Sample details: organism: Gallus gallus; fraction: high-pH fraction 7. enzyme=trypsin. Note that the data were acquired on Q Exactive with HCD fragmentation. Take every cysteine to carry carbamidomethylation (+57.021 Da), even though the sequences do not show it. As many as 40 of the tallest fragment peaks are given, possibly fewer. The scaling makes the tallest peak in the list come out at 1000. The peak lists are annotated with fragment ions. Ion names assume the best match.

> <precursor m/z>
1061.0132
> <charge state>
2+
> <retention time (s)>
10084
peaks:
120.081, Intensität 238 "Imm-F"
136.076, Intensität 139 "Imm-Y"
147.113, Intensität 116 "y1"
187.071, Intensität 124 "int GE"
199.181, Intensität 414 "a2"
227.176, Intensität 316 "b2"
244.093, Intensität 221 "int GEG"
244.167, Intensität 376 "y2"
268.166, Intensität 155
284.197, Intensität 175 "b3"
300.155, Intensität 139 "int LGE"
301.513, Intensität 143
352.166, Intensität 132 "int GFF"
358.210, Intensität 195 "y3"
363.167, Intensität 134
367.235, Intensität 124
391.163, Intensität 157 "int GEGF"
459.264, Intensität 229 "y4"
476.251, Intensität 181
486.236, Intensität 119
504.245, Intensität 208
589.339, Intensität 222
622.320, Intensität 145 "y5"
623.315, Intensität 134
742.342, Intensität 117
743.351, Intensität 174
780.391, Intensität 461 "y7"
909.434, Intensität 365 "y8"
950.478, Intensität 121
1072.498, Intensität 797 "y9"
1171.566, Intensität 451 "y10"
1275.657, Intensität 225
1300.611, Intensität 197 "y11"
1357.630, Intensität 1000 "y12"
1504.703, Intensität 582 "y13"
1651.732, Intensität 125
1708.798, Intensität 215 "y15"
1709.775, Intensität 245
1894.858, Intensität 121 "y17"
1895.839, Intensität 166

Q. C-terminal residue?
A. K = lysine.

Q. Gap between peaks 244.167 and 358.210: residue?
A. The observed gap, 114.043, agrees with the residue mass of asparagine (N), 114.043.

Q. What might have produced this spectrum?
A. ILGEGFFGEVYEGTYTNPK (very high, 99%)